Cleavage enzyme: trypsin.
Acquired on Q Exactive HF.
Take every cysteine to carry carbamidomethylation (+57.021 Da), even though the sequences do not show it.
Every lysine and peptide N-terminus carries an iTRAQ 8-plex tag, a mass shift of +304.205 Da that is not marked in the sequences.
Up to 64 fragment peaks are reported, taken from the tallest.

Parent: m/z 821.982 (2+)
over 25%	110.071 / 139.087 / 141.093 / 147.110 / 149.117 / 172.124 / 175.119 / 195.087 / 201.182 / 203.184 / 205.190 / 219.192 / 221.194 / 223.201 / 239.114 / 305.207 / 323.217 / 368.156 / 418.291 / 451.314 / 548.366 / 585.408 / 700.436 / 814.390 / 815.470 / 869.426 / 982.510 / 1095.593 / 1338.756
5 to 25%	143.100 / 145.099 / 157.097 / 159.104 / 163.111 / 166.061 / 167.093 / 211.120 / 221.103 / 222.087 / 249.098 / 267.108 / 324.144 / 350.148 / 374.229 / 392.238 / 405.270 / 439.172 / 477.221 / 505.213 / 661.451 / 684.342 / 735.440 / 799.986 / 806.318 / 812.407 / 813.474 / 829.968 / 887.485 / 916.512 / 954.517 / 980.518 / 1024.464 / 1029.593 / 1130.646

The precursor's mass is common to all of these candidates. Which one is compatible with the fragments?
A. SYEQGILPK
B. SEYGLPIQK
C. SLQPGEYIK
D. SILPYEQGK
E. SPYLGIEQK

A fits best. Matched b and y ions stand at 9 for A, 3 for B, 3 for C, 2 for D and 2 for E.

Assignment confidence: firm, 99%
What each peak is: {"y2": 548.366, "b6": 982.510, "y1": 451.314, "b7": 1095.593, "b5": 869.426, "b1": 392.238, "b3": 684.342, "b4": 812.407, "y3": 661.451, "precursor-NH3++": 813.474, "a6": 954.517}